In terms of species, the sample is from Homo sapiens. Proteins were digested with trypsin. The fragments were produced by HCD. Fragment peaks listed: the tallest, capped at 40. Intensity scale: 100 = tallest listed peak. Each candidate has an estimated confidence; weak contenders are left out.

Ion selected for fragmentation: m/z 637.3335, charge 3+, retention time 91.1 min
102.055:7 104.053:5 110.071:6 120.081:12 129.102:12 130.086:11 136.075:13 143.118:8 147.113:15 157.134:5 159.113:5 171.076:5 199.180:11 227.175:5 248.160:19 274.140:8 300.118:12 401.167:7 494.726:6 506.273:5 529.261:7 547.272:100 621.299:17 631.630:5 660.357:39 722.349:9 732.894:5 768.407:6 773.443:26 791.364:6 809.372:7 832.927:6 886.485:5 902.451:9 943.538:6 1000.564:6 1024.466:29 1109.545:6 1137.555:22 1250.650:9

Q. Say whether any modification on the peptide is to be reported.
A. Modified: yes (deamidation on N5).

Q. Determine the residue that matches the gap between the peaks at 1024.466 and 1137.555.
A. The spacing of 113.089 matches leucine or isoleucine (L/I), whose residue mass is 113.084.

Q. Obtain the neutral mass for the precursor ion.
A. Using (m/z − 1.00728) × 3, the mass is 1908.979 Da.

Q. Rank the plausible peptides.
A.
1. TRTFN[Deamidated]TSTGGLLLPSDTK | high

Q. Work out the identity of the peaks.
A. {"y5": 547.272, "y6": 660.357, "b10": 1024.466, "y7": 773.443, "b11": 1137.555, "y2": 248.160, "b5": 621.299, "y1": 147.113, "immonium F": 120.081, "y1-H2O": 129.102, "internal-PSD": 300.118, "internal-LL-CO": 199.180, "y1-NH3": 130.086, "b6": 722.349, "b12": 1250.650, "y5(2+)": 274.140, "b7": 809.372, "y5-H2O": 529.261, "internal-PSDT": 401.167, "b7-H2O": 791.364, "y9": 943.538, "y10": 1000.564, "b4": 506.273, "internal-LL": 227.175}

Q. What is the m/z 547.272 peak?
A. For m/z 547.272, the assignment is y5: the last 5 residues (PSDTK), charge 1+.

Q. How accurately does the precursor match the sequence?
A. Compared with the calculated m/z (637.3337), the error amounts to -0.3 ppm.

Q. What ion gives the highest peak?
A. The peak at m/z 547.272 belongs to y5, i.e. the last 5 residues (PSDTK), charge 1+.